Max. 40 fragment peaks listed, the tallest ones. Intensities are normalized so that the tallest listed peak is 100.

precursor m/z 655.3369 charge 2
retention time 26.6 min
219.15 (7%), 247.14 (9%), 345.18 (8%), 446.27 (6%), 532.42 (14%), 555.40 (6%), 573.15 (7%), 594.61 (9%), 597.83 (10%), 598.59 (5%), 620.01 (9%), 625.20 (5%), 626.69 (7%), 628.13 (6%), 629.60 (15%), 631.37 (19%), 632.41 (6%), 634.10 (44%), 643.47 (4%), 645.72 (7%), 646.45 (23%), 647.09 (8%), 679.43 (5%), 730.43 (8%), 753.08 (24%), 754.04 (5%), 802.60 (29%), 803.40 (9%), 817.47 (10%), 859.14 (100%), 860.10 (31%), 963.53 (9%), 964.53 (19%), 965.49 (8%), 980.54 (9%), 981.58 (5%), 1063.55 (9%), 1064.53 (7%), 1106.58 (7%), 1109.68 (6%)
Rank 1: SLEYSVGQLEGK (prob. 0.99)
Chemical formula: C57H92N14O21; Mass error: +2.4 ppm; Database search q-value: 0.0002
Assignments:
ion	m/z
y4	446.27
y10++	555.40
y6	631.37
y6 isotope	632.41
precursor-H2O++	646.45
b6	679.43
y7	730.43
y8	817.47
y9-NH3	963.53
y9	980.54
y9 isotope	981.58
b10	1106.58
y10	1109.68

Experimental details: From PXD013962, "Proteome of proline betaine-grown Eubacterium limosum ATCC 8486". Organism(s): Eubacterium limosum. The sample: strain: ATCC 8486; material: cells; medium: defined medium with 50 mM proline betaine; treatment: growth substrate proline betaine. Peptides were generated by digestion with trypsin. Instrument: Orbitrap Fusion. Fragment m/z values are accurate only to about 0.5.